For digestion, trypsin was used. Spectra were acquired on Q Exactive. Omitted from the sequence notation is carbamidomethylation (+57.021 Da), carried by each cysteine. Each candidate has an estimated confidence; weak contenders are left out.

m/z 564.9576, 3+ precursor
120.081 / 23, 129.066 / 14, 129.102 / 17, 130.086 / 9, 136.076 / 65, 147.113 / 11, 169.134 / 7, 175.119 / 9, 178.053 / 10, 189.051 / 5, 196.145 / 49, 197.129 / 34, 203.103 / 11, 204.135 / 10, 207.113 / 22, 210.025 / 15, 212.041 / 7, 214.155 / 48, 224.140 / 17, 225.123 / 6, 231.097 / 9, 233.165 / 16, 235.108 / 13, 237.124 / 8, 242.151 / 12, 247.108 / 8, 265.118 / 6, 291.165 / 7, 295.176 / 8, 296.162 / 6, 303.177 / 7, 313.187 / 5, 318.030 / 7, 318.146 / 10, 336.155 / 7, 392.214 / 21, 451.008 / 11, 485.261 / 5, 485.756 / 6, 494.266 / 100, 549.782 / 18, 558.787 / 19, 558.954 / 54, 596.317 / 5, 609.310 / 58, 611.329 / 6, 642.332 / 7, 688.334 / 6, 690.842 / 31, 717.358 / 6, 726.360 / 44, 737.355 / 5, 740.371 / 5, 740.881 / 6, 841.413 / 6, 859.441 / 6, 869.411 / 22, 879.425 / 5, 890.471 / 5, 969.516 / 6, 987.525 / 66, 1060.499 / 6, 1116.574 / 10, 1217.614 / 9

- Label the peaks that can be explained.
  129.102 y(1)-H2O, 130.086 y(1)-NH3, 136.076 Imm-Y, 147.113 y(1), 203.103 internal TE-CO, 204.135 y(2), 207.113 internal AY-CO, 214.155 a(2), 224.140 b(2)-H2O, 225.123 b(2)-NH3, 231.097 internal TE, 235.108 internal AY, 237.124 internal YT-CO, 242.151 b(2), 247.108 internal YT-H2O, 265.118 internal YT, 291.165 y(3), 295.176 b(3)-H2O, 296.162 b(3)-NH3, 313.187 b(3), 318.146 internal AYT-H2O, 336.155 internal AYT, 392.214 y(4), 485.261 y(10)-H2O++, 485.756 y(10)-NH3++, 494.266 y(10)++, 549.782 y(11)-H2O++, 558.787 y(11)++, 558.954 parent-H2O+++, 596.317 internal PAVRGD, 609.310 y(12)++, 688.334 b(6)-H2O, 690.842 y(13)++, 717.358 y(14)-H2O++, 726.360 y(14)++, 890.471 y(9), 969.516 y(10)-H2O, 987.525 y(10), 1116.574 y(11), 1217.614 y(12)

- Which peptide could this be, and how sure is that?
  QIAYTEPAVRGDTSGK
Estimated confidence: very strong, 99%
Close rivals: n/a

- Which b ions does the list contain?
  b2 and b3.

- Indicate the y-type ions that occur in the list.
  y1, y2, y3, y4, y9, y10, y11, y12, y13 and y14.